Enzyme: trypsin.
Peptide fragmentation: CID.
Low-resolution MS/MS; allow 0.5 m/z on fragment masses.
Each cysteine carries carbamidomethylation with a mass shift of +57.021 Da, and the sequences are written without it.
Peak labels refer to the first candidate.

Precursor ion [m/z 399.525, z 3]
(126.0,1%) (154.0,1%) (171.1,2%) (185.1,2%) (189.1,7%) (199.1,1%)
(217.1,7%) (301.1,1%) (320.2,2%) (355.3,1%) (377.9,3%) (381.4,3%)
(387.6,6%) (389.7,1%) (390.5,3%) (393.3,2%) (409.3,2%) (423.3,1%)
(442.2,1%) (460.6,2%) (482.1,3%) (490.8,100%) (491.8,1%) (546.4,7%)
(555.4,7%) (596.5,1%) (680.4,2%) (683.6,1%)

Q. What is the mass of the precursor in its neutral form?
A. Result 1195.553 Da; calc: (m/z − 1.00728) × 3.

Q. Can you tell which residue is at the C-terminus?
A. K (lysine).

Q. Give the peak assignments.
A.
| m/z | ion |
|---|---|
| 189.1 | a2 |
| 217.1 | b2 |
| 387.6 | b6 2+ |
| 490.8 | y7 2+ |
| 546.4 | y8-H2O 2+ |
| 555.4 | y8 2+ |
| 680.4 | y5 |

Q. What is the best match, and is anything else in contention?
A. {"SEYHEQYLK": "99%"}

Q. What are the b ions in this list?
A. b2 and b6.